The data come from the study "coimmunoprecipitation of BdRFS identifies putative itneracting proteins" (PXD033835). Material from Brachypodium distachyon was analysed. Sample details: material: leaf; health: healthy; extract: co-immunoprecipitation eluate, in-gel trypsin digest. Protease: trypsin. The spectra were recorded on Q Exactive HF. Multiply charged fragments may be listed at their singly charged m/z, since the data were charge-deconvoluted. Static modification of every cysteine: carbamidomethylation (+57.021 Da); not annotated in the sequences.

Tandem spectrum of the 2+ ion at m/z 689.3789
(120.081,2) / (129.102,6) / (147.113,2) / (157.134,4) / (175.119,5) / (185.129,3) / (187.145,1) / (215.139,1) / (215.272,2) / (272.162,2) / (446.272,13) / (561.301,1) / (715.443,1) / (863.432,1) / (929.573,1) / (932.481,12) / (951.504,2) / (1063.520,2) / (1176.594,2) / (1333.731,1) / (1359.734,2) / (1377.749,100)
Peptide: AILEAYRDLGTR, 90%
Mods: none; Formula: C60H100N18O19; Monoisotopic mass: 1376.7412 Da; Matched intensity: 89%; Protein: Ferredoxin--nitrite reductase, chloroplastic (LOC100834109, I1IEV4); Location: 327-338; Protein's organism: Brachypodium distachyon
Assigned peaks: 157.134 = a2, 175.119 = y1, 185.129 = b2, 272.162 = internal LGT, 446.272 = y4, 561.301 = y5, 863.432 = y7-NH3, 932.481 = b8, 951.504 = y8, 1063.520 = y9-NH3, 1176.594 = y10-NH3, 1377.749 = p